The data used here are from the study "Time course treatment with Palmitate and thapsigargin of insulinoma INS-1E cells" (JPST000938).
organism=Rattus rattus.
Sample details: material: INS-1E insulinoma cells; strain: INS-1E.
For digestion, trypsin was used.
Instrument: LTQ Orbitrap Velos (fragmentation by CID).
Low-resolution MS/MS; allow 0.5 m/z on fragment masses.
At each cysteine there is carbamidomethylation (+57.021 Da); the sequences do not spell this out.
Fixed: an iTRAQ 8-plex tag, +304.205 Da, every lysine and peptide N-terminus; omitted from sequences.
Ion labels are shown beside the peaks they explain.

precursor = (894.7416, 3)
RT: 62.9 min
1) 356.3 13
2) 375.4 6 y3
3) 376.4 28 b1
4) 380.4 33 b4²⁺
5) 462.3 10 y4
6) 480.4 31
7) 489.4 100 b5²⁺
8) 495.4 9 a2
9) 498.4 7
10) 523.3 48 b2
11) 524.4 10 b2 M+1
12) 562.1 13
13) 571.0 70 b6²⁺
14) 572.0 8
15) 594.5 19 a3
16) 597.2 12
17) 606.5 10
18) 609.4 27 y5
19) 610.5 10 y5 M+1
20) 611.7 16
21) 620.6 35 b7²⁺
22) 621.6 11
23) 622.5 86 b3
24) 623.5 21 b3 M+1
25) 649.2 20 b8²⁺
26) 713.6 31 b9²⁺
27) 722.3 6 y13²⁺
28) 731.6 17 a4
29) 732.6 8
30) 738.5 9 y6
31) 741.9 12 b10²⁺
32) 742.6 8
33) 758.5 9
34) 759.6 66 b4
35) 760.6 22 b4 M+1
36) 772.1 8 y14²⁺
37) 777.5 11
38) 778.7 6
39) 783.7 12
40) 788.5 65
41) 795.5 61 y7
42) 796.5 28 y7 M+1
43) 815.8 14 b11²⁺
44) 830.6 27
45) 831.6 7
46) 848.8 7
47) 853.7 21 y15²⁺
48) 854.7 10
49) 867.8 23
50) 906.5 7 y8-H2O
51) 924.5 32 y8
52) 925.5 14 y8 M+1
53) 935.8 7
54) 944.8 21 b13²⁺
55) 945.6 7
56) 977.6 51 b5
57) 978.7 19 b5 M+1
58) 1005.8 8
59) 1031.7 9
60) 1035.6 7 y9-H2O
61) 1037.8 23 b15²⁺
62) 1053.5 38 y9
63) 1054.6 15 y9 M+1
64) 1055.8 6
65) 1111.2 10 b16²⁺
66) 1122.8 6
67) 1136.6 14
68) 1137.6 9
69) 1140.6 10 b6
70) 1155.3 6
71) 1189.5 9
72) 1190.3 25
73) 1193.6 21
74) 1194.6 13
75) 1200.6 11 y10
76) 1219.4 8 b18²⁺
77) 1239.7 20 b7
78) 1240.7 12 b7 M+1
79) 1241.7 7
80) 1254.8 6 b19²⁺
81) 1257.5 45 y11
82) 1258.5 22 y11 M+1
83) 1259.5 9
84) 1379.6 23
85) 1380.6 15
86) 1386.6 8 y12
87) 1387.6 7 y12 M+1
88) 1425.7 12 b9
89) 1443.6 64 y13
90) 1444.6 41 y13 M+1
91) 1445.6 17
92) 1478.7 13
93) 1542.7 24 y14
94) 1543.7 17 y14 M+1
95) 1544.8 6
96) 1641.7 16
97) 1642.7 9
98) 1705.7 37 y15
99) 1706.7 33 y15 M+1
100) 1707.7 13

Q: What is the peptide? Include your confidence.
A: AFVHW(diox)YVGEGM(ox)EEGEFSEAR, probable, 90%